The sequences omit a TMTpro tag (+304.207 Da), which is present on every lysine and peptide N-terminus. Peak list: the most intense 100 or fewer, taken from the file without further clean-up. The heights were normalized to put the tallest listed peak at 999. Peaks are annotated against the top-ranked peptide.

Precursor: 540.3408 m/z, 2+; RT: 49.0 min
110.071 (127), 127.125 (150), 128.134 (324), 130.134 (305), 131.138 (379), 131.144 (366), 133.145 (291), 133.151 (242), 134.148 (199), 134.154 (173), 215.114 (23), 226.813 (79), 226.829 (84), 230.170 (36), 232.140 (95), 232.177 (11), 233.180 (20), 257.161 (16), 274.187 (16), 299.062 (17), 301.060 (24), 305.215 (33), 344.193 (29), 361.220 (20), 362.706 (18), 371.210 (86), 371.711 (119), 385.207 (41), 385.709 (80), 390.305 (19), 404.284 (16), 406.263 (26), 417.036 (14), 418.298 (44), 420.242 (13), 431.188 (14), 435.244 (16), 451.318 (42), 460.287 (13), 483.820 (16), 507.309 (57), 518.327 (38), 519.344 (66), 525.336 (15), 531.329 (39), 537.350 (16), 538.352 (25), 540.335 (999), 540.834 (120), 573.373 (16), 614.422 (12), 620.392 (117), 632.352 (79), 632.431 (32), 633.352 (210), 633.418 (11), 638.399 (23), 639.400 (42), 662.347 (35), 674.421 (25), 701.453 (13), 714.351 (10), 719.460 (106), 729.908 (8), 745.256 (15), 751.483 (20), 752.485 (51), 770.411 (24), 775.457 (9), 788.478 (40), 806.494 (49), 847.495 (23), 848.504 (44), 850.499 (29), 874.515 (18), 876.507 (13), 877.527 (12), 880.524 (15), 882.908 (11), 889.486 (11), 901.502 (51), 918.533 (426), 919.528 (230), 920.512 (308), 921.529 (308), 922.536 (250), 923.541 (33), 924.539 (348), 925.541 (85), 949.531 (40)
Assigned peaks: y2 (274.187) | y3 (361.220) | y4 (460.287) | y5 (573.373) | y6 (674.421) | b1 (406.263) | b2 (507.309) | b3 (620.392) | b4 (719.460) | b5 (806.494) | y2-NH3 (257.161) | y3-NH3 (344.193) | b4-H2O (701.453) | b5-H2O (788.478) | parent-H2O++ (531.329) | cleaved tag (305.215) | tag reporter (127.125) | tag reporter (128.134) | tag reporter (130.134) | tag reporter (131.138) | tag reporter (131.144) | tag reporter (133.145) | tag reporter (133.151) | tag reporter (134.148) | tag reporter (134.154)
Putative peptide: TTIVSVR
Estimated probability: 90%
Other possibilities: none in contention
Modifications: only the fixed ones
Formula: C41[13C]7H87N11[15N]2O14
Monoisotopic mass: 1078.6671 Da
Backbone bonds with an ion: 5 of 6
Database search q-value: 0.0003
Precursor neutral mass: 1078.667 Da
Order not shown by the fragments: V6-R7

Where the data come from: Proteins were subjected to digestion with trypsin. Instrument = Orbitrap Fusion Lumos.